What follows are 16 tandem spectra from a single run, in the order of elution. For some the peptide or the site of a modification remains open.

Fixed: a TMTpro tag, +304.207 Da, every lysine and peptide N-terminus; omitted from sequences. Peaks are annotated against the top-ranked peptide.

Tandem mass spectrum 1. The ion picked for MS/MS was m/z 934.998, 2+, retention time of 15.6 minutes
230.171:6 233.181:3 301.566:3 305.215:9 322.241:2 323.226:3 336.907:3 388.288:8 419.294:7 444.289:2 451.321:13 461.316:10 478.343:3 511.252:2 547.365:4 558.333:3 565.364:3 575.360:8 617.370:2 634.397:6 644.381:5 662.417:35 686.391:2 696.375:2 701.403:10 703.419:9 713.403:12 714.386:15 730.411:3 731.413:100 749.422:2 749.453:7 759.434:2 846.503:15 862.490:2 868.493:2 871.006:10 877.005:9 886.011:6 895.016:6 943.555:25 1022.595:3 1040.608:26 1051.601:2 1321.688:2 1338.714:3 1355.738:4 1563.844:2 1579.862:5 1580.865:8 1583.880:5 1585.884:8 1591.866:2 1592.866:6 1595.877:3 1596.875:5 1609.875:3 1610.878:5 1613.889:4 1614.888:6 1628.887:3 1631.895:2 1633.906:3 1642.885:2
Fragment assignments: 451.321 (y1 +K) | 565.364 (y2 +N) | 662.417 (y3 +P) | 749.453 (y4 +S) | 846.503 (y5 +P) | 943.555 (y6 +P) | 1040.608 (y7 +P) | 461.316 (b1 +R) | 575.360 (b2 +N) | 1022.595 (y7-H2O) | 558.333 (b2-NH3) | 644.381 (b3-H2O) | 731.413 (b4-H3PO4) | 547.365 (a2) | 634.397 (a3) | 886.011 (parent-H3PO4^2) | 305.215 (intact tag)
Hits:
1. RNSS[Phospho]PPPSPNK (0.85)
2. RNS[Phospho]SPPPSPNK (0.15)

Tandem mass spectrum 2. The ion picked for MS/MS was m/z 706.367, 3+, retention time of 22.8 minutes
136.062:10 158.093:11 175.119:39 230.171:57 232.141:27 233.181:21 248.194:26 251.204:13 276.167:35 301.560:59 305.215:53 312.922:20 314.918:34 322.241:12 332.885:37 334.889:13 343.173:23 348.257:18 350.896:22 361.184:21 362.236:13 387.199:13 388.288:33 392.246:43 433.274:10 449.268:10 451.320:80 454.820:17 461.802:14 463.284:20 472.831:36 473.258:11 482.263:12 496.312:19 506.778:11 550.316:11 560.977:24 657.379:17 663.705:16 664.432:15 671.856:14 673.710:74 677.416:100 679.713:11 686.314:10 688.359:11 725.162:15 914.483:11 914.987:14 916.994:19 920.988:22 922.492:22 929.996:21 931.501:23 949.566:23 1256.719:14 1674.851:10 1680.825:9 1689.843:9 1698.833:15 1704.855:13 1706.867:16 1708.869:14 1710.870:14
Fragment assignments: 451.320 (y1 +K) | 677.416 (y3 +PE) | 657.379 (y8^2) | 362.236 (b1 +G) | 449.268 (b2 +S) | 550.316 (b3 +T) | 482.263 (b7-H3PO4^2) | 671.856 (b10-H3PO4^2) | 673.710 (parent-H3PO4^3) | 305.215 (intact tag)
Hits:
1. GSTSS[Phospho]TRLHEPEK (0.55)
2. GSTS[Phospho]STRLHEPEK (0.40)

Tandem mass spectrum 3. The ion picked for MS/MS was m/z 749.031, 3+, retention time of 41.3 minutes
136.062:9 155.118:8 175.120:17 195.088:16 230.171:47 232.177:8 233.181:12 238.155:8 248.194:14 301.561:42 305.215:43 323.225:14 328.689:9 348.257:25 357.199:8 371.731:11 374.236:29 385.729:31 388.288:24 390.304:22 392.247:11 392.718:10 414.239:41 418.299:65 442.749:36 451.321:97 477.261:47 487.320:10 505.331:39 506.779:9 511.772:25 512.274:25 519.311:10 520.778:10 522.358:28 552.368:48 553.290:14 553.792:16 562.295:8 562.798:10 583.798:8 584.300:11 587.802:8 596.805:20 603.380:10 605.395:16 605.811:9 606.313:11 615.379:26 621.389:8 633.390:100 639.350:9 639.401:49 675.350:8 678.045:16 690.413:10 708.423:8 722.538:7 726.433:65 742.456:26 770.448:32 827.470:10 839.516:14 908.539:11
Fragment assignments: 451.321 (y1 +K) | 552.368 (y2 +T) | 639.401 (y3 +S) | 726.433 (y4 +S) | 839.516 (y5 +L) | 418.299 (b1 +I) | 505.331 (b2 +S) | 633.390 (b3 +Q) | 770.448 (b4 +H) | 385.729 (b4^2) | 827.470 (b5 +G) | 414.239 (b5^2) | 442.749 (b6^2 +G) | 621.389 (y3-H2O) | 708.423 (y4-H2O) | 908.539 (y6-H3PO4) | 487.320 (b2-H2O) | 615.379 (b3-H2O) | 477.261 (b7-H3PO4^2) | 520.778 (b8-H3PO4^2) | 390.304 (a1) | 605.395 (a3) | 742.456 (a4) | 195.088 (internal HG) | 305.215 (intact tag)
Hits:
1. ISQHGGS[Phospho]STS[Phospho]LSSTK (0.70)
2. ISQHGGS[Phospho]ST[Phospho]SLSSTK (0.15)
3. ISQHGGSS[Phospho]TS[Phospho]LSSTK (0.05)

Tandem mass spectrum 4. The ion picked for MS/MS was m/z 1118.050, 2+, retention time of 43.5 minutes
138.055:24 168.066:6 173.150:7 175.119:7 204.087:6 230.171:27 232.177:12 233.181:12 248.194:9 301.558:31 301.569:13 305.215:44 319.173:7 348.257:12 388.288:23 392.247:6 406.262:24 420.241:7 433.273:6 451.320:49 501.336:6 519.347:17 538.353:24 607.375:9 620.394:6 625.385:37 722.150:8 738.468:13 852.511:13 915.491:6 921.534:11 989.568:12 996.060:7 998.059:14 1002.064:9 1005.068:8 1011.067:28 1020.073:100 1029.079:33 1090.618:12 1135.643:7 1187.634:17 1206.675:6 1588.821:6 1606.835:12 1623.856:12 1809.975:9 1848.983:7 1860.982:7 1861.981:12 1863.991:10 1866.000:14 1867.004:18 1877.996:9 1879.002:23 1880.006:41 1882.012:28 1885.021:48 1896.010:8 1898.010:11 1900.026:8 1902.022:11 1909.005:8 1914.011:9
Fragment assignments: 451.320 (y1 +K) | 538.353 (y2 +S) | 625.385 (y3 +S) | 738.468 (y4 +I) | 852.511 (y5 +N) | 406.262 (b1 +T) | 519.347 (b2 +L) | 620.394 (b3 +T) | 607.375 (y3-H2O) | 921.534 (y6-H3PO4) | 1206.675 (y8-H3PO4) | 501.336 (b2-H2O) | 989.568 (b7-H3PO4) | 305.215 (intact tag)
Hits:
1. TLTS[Phospho]GSRES[Phospho]NISSK (0.70)
2. TLTSGS[Phospho]RES[Phospho]NISSK (0.25)

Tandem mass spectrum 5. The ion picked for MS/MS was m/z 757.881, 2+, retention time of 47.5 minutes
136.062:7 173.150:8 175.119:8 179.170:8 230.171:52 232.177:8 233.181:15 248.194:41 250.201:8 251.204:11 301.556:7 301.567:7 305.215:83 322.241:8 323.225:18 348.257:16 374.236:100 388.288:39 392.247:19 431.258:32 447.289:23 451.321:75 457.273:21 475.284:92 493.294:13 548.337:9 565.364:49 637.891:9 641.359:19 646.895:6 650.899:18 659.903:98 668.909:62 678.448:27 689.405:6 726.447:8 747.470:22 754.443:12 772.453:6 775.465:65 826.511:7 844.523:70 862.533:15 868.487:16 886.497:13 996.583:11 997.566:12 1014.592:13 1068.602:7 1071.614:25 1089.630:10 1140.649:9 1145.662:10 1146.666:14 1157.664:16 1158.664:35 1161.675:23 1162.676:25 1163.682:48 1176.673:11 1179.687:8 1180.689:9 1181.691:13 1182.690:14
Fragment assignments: 451.321 (y1 +K) | 565.364 (y2 +N) | 678.448 (y3 +L) | 392.247 (b1 +S) | 548.337 (y2-NH3) | 747.470 (y4-H3PO4) | 374.236 (y4-H3PO4^2) | 844.523 (y5-H3PO4) | 475.284 (b2-H3PO4) | 305.215 (intact tag)
Hits:
1. ST[Phospho]PS[Phospho]LNK (0.75)
2. S[Phospho]TPS[Phospho]LNK (0.20)

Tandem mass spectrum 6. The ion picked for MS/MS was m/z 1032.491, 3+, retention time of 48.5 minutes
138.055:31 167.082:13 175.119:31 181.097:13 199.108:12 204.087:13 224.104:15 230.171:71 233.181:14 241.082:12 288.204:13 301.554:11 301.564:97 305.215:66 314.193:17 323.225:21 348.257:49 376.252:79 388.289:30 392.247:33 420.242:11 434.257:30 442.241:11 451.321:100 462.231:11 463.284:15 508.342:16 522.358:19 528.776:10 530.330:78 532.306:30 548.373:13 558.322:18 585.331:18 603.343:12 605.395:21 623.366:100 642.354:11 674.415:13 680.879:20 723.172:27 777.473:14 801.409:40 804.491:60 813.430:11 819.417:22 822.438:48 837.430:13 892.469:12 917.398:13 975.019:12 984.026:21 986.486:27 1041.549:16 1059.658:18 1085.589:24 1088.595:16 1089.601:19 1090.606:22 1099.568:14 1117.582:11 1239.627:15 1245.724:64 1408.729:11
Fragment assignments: 451.321 (y1 +K) | 522.358 (y2 +A) | 804.491 (y5 +PGQ) | 1059.658 (y7 +VR) | 530.330 (y7^2) | 1245.724 (y9 +GE) | 623.366 (y9^2) | 376.252 (b1 +A) | 463.284 (b2 +S) | 917.398 (b6) | 813.430 (y13-NH3^2) | 532.306 (b3-H3PO4) | 603.343 (b4-H3PO4) | 819.417 (b6-H3PO4) | 1117.582 (b9-H3PO4) | 348.257 (a1) | 442.241 (internal GEVR) | 305.215 (intact tag)
Hits:
1. ASS[Phospho]ATDGQLAS[Phospho]PGENGEVRPGQAK (0.70)
2. ASSAT[Phospho]DGQLAS[Phospho]PGENGEVRPGQAK (0.20)

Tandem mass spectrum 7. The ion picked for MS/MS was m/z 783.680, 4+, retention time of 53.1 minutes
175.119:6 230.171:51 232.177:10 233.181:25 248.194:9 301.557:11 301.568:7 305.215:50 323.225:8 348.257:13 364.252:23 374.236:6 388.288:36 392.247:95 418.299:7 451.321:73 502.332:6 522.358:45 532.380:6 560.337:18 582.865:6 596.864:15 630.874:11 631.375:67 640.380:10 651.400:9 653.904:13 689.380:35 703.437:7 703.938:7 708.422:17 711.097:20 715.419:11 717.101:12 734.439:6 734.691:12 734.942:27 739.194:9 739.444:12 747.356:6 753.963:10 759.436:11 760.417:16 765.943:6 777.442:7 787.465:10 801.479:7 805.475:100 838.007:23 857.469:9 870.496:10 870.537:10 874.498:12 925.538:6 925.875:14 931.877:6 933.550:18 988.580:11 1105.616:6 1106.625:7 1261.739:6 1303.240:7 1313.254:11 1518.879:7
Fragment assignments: 451.321 (y1 +K) | 522.358 (y2 +A) | 651.400 (y3 +E) | 708.422 (y4 +G) | 805.475 (y5 +P) | 392.247 (b1 +S) | 560.337 (b3 +PA) | 689.380 (b4 +E) | 760.417 (b5 +A) | 596.864 (b6^2 +K) | 787.465 (y5-H2O) | 874.498 (y6-H3PO4) | 653.904 (y7-H3PO4^2) | 703.437 (y8-H3PO4^2) | 753.963 (y9-H3PO4^2) | 838.007 (y11-H3PO4^2) | 1261.739 (b7-H3PO4) | 631.375 (b7-H3PO4^2) | 715.419 (b9-H3PO4^2) | 765.943 (b10-H3PO4^2) | 364.252 (a1) | 532.380 (internal VK) | 801.479 (internal PAEAK) | 305.215 (intact tag) | 703.938 (y8-H3PO4^2+i)
Hits:
1. SPAEAKS[Phospho]PATVKS[Phospho]PGEAK (0.99)

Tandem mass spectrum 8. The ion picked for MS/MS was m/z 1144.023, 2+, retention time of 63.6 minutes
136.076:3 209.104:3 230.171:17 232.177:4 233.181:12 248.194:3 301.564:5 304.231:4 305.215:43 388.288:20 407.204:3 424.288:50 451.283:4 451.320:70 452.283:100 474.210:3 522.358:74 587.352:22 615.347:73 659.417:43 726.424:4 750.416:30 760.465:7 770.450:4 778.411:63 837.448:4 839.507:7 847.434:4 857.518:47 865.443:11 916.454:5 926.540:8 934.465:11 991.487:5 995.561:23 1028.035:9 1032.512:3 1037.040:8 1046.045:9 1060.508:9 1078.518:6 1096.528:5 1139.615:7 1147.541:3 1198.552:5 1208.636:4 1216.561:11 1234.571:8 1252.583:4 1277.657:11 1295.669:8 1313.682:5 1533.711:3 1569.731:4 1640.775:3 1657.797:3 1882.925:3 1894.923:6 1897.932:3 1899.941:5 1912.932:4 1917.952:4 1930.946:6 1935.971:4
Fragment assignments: 451.320 (y1 +K) | 522.358 (y2 +A) | 659.417 (y3 +H) | 760.465 (y4 +T) | 857.518 (y5 +P) | 452.283 (b1 +F) | 615.347 (b2 +Y) | 778.411 (b3 +Y) | 865.443 (b4 +S) | 1096.528 (b7 +SGS) | 839.507 (y5-H2O) | 926.540 (y6-H3PO4) | 847.434 (b4-H2O) | 934.465 (b5-H2O) | 991.487 (b6-H2O) | 1078.518 (b7-H2O) | 424.288 (a1) | 587.352 (a2) | 750.416 (a3) | 837.448 (a4) | 209.104 (internal HA) | 407.204 (internal PTHA) | 136.076 (Imm-Y) | 305.215 (intact tag)
Hits:
1. FYYSSGSS[Phospho]S[Phospho]PTHAK (0.75)
2. FYYSS[Phospho]GSSS[Phospho]PTHAK (0.15)
3. FYYSSGS[Phospho]SS[Phospho]PTHAK (0.05)

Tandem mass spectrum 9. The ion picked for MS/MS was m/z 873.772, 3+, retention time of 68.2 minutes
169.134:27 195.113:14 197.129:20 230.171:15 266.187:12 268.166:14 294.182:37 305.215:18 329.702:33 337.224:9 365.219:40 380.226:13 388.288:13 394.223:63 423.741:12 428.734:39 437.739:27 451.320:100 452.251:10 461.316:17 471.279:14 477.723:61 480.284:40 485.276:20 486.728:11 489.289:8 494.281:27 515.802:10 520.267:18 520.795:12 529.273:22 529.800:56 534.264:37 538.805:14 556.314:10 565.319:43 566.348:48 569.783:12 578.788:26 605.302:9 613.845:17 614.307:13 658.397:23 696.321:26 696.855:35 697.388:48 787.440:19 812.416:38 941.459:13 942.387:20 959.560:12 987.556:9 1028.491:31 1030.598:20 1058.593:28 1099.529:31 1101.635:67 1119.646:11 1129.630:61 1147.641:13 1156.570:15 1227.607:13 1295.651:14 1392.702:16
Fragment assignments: 451.320 (y1 +K) | 566.348 (y2 +D) | 697.388 (y3 +M) | 812.416 (y4 +D) | 941.459 (y5 +E) | 1028.491 (y6 +S) | 1099.529 (y7 +A) | 1295.651 (y9 +PV) | 1392.702 (y10 +P) | 696.855 (y10^2) | 461.316 (b1 +R) | 486.728 (b5^2) | 1156.570 (b7 +IA) | 578.788 (b7^2) | 1227.607 (b8 +A) | 614.307 (b8^2) | 658.397 (b3-H3PO4) | 329.702 (b3-H3PO4^2) | 787.440 (b4-H3PO4) | 394.223 (b4-H3PO4^2) | 437.739 (b5-H3PO4^2) | 477.723 (b5-H2O^2) | 987.556 (b6-H3PO4) | 494.281 (b6-H3PO4^2) | 534.264 (b6-H2O^2) | 1058.593 (b7-H3PO4) | 529.800 (b7-H3PO4^2) | 569.783 (b7-H2O^2) | 1129.630 (b8-H3PO4) | 565.319 (b8-H3PO4^2) | 605.302 (b8-H2O^2) | 613.845 (b9-H3PO4^2) | 169.134 (internal PV-CO) | 195.113 (internal PP) | 197.129 (internal PV) | 268.166 (internal PVA) | 294.182 (internal PPV) | 365.219 (internal APPV) | 452.251 (internal PPVAS) | 305.215 (intact tag)
Hits:
1. RQS[Phospho]ESIAAPPVASEDMDK (0.99)

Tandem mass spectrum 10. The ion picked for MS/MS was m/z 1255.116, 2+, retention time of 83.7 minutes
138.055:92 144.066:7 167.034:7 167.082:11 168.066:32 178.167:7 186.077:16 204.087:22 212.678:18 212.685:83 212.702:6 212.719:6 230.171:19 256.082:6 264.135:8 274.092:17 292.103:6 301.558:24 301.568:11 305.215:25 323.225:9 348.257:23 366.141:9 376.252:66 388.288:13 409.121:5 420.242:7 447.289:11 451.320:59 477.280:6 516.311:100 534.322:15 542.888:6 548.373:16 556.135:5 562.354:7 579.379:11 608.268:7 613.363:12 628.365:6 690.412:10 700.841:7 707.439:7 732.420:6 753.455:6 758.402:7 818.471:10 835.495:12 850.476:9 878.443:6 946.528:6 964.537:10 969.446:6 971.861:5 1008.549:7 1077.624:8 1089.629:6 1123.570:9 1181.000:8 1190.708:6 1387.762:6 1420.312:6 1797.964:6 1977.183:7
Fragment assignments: 451.320 (y1 +K) | 579.379 (y2 +Q) | 707.439 (y3 +Q) | 835.495 (y4 +Q) | 964.537 (y5 +E) | 1077.624 (y6 +I) | 1190.708 (y7 +L) | 376.252 (b1 +A) | 447.289 (b2 +A) | 562.354 (y2-NH3) | 690.412 (y3-NH3) | 818.471 (y4-NH3) | 946.528 (y5-H2O) | 1797.964 (y14-H3PO4) | 516.311 (b3-H3PO4) | 613.363 (b4-H3PO4) | 348.257 (a1) | 305.215 (intact tag)
Hits:
1. AAS[Phospho]PPAS[Phospho]ASDLIEQQQK (0.50)
2. AAS[Phospho]PPASAS[Phospho]DLIEQQQK (0.40)
3. AASPPAS[Phospho]AS[Phospho]DLIEQQQK (0.10)

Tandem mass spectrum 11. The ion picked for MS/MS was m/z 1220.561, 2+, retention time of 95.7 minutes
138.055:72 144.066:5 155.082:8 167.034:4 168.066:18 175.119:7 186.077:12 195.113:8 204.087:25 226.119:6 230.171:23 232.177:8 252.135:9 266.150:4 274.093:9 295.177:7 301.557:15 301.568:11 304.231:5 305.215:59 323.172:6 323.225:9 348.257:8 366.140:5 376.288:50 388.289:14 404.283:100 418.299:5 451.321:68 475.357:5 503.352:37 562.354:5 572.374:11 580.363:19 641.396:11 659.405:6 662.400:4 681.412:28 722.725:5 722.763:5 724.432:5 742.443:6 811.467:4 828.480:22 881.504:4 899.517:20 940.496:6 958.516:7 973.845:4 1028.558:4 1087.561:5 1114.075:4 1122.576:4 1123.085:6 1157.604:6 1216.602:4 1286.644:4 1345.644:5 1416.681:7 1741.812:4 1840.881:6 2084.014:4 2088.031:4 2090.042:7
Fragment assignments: 451.321 (y1 +K) | 580.363 (y2 +E) | 681.412 (y3 +T) | 828.480 (y4 +F) | 899.517 (y5 +A) | 1028.558 (y6 +E) | 1157.604 (y7 +E) | 1286.644 (y8 +E) | 404.283 (b1 +V) | 503.352 (b2 +V) | 562.354 (y2-H2O) | 881.504 (y5-H2O) | 572.374 (b3-H3PO4) | 659.405 (b4-H3PO4) | 376.288 (a1) | 475.357 (a2) | 305.215 (intact tag)
Hits:
1. VVS[Phospho]STS[Phospho]EEEEAFTEK (0.35)
2. VVS[Phospho]ST[Phospho]SEEEEAFTEK (0.25)
3. VVSS[Phospho]TS[Phospho]EEEEAFTEK (0.15)
4. VVSS[Phospho]T[Phospho]SEEEEAFTEK (0.15)

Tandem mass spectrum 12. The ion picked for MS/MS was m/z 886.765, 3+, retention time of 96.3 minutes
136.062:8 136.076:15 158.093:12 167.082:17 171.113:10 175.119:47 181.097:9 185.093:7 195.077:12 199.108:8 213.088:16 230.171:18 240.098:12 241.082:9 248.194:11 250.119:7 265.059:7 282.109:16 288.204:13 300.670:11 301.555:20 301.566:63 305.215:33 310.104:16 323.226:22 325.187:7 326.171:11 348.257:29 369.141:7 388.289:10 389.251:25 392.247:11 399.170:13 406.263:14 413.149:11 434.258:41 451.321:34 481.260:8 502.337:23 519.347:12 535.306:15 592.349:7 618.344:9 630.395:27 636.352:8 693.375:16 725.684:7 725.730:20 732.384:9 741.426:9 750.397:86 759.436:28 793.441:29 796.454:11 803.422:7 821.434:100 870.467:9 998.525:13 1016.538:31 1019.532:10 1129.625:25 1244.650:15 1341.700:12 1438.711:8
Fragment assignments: 175.119 (y1 +R) | 288.204 (y2 +I) | 389.251 (y3 +T) | 502.337 (y4 +L) | 630.395 (y5 +Q) | 759.436 (y6 +E) | 1016.538 (y8 +EQ) | 1129.625 (y9 +L) | 1244.650 (y10 +D) | 1341.700 (y11 +P) | 434.258 (b1 +E) | 535.306 (b2 +T) | 636.352 (b3 +T) | 693.375 (b4 +G) | 750.397 (b5 +G) | 821.434 (b6 +A) | 1019.532 (b8 +PT) | 158.093 (y1-NH3) | 741.426 (y6-H2O) | 870.467 (y7-NH3) | 998.525 (y8-H2O) | 618.344 (b3-H2O) | 732.384 (b5-H2O) | 803.422 (b6-H2O) | 406.263 (a1) | 793.441 (a6) | 171.113 (internal PT-CO) | 181.097 (internal PT-H2O) | 185.093 (internal PD-CO) | 199.108 (internal PT) | 213.088 (internal PD) | 265.059 (internal S[Phospho]P) | 326.171 (internal PDL) | 305.215 (intact tag)
Hits:
1. ETTGGAPTMS[Phospho]PDLEQEQLTIR (0.95)

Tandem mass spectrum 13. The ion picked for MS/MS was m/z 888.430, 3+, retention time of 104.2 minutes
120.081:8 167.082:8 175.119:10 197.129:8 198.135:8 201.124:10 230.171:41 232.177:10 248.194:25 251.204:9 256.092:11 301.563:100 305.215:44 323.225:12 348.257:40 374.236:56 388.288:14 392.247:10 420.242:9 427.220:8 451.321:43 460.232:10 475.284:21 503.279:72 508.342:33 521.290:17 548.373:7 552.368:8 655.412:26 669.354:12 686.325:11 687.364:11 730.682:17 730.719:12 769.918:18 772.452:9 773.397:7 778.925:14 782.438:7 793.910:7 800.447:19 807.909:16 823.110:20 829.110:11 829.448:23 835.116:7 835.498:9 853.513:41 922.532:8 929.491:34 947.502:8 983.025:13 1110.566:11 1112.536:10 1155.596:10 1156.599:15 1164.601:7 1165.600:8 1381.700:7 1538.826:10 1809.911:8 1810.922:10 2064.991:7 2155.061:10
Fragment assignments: 451.321 (y1 +K) | 508.342 (y2 +G) | 655.412 (y3 +F) | 853.513 (y5 +PT) | 392.247 (b1 +S) | 521.290 (b2 +E) | 835.498 (y5-H2O) | 922.532 (y6-H3PO4) | 1538.826 (y11-H3PO4) | 769.918 (y11-H3PO4^2) | 503.279 (b2-H2O) | 687.364 (b4-H3PO4) | 800.447 (b5-H3PO4) | 929.491 (b6-H3PO4) | 1155.596 (b8-H3PO4) | 773.397 (b11-H3PO4^2) | 120.081 (Imm-F) | 305.215 (intact tag)
Hits:
1. SEPS[Phospho]LEPESFRS[Phospho]PTFGK (0.85)
2. S[Phospho]EPSLEPESFRS[Phospho]PTFGK (0.10)

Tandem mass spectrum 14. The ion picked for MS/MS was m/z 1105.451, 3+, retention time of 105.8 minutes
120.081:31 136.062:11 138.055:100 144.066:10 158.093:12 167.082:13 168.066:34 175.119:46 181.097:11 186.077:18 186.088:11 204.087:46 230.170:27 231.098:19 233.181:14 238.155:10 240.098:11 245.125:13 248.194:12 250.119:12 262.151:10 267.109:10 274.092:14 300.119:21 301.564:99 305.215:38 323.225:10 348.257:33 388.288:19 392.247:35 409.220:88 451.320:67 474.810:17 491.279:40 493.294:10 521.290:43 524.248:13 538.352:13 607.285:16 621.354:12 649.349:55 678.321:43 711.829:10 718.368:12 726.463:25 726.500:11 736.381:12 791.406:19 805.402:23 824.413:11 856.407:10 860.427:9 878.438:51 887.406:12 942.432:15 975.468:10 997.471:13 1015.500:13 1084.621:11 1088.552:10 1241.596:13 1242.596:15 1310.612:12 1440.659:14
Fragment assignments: 175.119 (y1 +R) | 262.151 (y2 +S) | 409.220 (y3 +F) | 524.248 (y4 +D) | 392.247 (b1 +S) | 521.290 (b2 +E) | 649.349 (b3 +Q) | 736.381 (b4 +S) | 158.093 (y1-NH3) | 245.125 (y2-NH3) | 718.368 (b4-H2O) | 805.402 (b5-H3PO4) | 493.294 (a2) | 621.354 (a3) | 120.081 (Imm-F) | 305.215 (intact tag)
Hits:
1. SEQSS[Phospho]MSIEFGQES[Phospho]PEHSFAMDFSR (0.30)
2. SEQSS[Phospho]MSIEFGQESPEHS[Phospho]FAMDFSR (0.20)
3. SEQSS[Phospho]MS[Phospho]IEFGQESPEHSFAMDFSR (0.15)
4. SEQSSMS[Phospho]IEFGQES[Phospho]PEHSFAMDFSR (0.10)

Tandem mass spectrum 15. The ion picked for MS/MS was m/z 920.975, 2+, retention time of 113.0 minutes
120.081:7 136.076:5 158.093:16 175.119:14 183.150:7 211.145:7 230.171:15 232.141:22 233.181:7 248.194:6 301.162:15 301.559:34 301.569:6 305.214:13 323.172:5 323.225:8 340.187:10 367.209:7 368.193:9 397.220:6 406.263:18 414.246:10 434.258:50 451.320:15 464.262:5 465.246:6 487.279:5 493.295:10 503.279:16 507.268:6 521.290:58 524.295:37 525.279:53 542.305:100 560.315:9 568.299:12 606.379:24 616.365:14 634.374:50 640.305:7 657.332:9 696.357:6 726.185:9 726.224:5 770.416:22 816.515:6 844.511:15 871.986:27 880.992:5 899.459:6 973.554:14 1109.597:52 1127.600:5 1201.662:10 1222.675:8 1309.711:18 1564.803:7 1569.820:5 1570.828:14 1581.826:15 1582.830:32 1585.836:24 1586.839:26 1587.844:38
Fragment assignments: 175.119 (y1 +R) | 232.141 (y2 +G) | 434.258 (b1 +E) | 521.290 (b2 +S) | 634.374 (b3 +L) | 844.511 (b5 +PI) | 973.554 (b6 +E) | 1201.662 (b8 +LD) | 158.093 (y1-NH3) | 301.162 (y3-H3PO4) | 414.246 (y4-H3PO4) | 542.305 (y5-H3PO4) | 657.332 (y6-H3PO4) | 770.416 (y7-H3PO4) | 899.459 (y8-H3PO4) | 1109.597 (y10-H3PO4) | 1222.675 (y11-H3PO4) | 1309.711 (y12-H3PO4) | 503.279 (b2-H2O) | 616.365 (b3-H2O) | 406.263 (a1) | 493.295 (a2) | 606.379 (a3) | 816.515 (a5) | 871.986 (parent-H3PO4^2) | 183.150 (internal LP-CO) | 211.145 (internal LP) | 340.187 (internal PIE) | 568.299 (internal PIELD) | 696.357 (internal PIELDQ) | 305.214 (intact tag)
Hits:
1. ESLPIELDQLS[Phospho]GR (0.99)

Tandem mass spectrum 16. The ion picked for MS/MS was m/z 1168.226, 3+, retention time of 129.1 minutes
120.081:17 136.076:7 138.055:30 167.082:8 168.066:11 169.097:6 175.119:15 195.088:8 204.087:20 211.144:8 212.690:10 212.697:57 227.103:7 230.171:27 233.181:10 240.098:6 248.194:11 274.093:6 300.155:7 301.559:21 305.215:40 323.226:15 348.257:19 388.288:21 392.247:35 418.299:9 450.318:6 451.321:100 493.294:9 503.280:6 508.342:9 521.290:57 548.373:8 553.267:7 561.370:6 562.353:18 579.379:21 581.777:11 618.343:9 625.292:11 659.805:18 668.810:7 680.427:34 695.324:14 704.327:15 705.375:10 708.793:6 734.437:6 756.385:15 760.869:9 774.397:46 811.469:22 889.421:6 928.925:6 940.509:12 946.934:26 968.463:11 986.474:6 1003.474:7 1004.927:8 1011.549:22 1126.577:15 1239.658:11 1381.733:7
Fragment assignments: 451.321 (y1 +K) | 579.379 (y2 +Q) | 680.427 (y3 +T) | 811.469 (y4 +M) | 940.509 (y5 +E) | 1011.549 (y6 +A) | 1126.577 (y7 +D) | 1239.658 (y8 +L) | 1381.733 (y10 +AA) | 392.247 (b1 +S) | 521.290 (b2 +E) | 618.343 (b3 +P) | 705.375 (b4 +S) | 1004.927 (b16^2) | 561.370 (y2-H2O) | 562.353 (y2-NH3) | 503.280 (b2-H2O) | 774.397 (b5-H3PO4) | 986.474 (b7-H3PO4) | 493.294 (a2) | 195.088 (internal HG) | 227.103 (internal EP) | 300.155 (internal DLA) | 305.215 (intact tag)
Hits:
1. SEPSS[Phospho]PDHGSSAIEQDLAALDAEMTQK (0.95)

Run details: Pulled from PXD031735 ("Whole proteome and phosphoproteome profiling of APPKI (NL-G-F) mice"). Sampled organism(s): Mus musculus. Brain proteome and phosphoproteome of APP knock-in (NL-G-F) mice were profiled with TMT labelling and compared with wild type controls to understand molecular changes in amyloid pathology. The sample: material: brain. Digestion enzyme: trypsin. The measurements used Q Exactive HF as the mass spectrometer and HCD for fragmentation.